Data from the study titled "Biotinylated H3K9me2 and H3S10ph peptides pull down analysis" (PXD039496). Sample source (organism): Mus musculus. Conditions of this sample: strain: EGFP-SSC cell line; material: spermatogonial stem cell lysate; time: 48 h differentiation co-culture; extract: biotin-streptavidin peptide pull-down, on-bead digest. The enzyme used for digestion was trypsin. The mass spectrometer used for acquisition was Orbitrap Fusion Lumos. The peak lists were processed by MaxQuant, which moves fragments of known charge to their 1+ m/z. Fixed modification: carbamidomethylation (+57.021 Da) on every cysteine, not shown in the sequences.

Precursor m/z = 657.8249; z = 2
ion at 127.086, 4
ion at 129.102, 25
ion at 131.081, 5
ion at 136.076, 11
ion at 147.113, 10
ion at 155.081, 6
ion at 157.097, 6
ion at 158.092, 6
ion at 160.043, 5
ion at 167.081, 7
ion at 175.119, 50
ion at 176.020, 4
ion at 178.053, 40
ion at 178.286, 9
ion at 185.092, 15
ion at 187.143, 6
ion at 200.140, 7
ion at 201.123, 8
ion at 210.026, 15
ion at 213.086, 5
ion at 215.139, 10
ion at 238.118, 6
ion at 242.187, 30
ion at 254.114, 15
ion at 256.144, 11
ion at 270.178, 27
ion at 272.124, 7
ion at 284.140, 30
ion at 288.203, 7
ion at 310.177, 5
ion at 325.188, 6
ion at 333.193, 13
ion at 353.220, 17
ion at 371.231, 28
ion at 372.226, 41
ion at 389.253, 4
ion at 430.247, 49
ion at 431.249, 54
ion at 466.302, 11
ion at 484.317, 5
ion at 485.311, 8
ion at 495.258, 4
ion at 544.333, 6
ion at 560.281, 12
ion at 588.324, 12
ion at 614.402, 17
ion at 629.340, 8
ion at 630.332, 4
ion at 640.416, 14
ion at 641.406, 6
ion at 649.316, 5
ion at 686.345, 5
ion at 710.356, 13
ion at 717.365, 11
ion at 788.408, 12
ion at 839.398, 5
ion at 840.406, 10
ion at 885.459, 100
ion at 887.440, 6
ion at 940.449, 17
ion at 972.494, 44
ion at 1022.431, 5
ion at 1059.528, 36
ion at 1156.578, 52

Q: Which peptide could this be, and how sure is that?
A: SAPSSPAEYIHR (almost certain, 99%)

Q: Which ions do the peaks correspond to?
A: a2 131.081; Imm-Y 136.076; y1-NH3 158.092; y1 175.119; b3-H2O 238.118; int. PSS-H2O 254.114; int. PSS 272.124; y4 588.324; precursor-NH3++ 649.316; y5 717.365; y6 788.408; y7 885.459; y8 972.494; y9 1059.528; y10 1156.578

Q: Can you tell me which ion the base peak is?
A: The peak at m/z 885.459 belongs to y7, i.e. the last 7 residues (PAEYIHR), charge 1+.

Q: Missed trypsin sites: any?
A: No.

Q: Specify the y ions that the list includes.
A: y1, y4, y5, y6, y7, y8, y9 and y10.

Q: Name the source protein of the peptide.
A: ATP-dependent DNA helicase DDX31 (Ddx31, Q6NZQ2), residues 468 to 479.